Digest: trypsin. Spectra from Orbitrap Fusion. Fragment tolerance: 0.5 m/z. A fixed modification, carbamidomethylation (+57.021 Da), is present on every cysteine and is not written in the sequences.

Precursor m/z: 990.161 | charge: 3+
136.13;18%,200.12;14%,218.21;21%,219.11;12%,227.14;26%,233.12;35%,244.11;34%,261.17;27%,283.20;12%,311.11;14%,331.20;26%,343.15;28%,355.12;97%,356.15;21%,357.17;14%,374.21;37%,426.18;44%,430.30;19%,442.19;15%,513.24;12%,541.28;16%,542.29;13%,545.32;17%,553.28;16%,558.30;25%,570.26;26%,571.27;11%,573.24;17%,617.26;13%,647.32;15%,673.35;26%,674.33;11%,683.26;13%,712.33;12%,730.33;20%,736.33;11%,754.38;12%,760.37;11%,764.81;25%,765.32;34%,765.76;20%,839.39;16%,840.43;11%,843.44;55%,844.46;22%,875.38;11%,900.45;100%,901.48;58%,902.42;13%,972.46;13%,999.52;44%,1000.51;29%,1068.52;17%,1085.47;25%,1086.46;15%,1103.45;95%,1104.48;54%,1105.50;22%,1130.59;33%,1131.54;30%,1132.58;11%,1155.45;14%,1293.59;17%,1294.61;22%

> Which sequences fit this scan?
1. M[Oxidation]ILSGELDDLPEQAFYMVGGIDQVIAK - 99%

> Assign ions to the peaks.
136.13,imm. Y
200.12,y2-H2O
218.21,y2
233.12,a2
261.17,b2
331.20,y3
374.21,b3
430.30,y4
541.28,y5-NH3
558.30,y5
647.32,b6 or y12++
673.35,y6
674.33,y6 isotope
760.37,b7
765.32,b14++
843.44,y8
844.46,y8 isotope
875.38,b8
900.45,y9
901.48,y9 isotope
972.46,b9-H2O
999.52,y10
1000.51,y10 isotope
1085.47,b10-H2O
1086.46,b10-H2O isotope
1103.45,b10
1104.48,b10 isotope
1130.59,y11
1293.59,y12